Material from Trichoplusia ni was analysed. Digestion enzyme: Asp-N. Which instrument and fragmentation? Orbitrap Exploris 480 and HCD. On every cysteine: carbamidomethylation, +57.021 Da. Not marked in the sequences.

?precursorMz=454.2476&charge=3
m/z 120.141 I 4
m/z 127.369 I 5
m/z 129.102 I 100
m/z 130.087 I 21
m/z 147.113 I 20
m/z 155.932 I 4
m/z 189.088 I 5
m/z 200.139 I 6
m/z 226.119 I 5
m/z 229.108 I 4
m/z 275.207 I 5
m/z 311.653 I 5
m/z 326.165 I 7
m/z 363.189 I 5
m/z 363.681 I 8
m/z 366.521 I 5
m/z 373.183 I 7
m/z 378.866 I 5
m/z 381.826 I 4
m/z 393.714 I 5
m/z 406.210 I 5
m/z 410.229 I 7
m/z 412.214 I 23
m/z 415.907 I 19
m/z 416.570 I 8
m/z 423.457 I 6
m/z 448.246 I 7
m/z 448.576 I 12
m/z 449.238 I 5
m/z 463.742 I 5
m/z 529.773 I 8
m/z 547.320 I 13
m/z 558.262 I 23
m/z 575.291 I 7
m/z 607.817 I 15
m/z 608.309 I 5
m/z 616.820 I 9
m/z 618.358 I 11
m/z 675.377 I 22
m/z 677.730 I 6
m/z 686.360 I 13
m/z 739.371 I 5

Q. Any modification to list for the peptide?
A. No modifications to list.

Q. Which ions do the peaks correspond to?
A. 129.102 [y1-H2O], 558.262 [b5], 675.377 [y7], 130.087 [y1-NH3], 147.113 [y1], 415.907 [y12 3+], 607.817 [b12 2+], 547.320 [y5], 686.360 [b6], 448.576 [precursor-NH3 3+], 618.358 [y6], 363.681 [b7-NH3 2+], 373.183 [b3], 448.246 [precursor-H2O 3+], 200.139 [int(AK)], 363.189 [b7-H2O 2+], 189.088 [a2], 275.207 [y2]

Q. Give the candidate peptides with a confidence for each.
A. {"DTRANKGASNAKK": "99%"}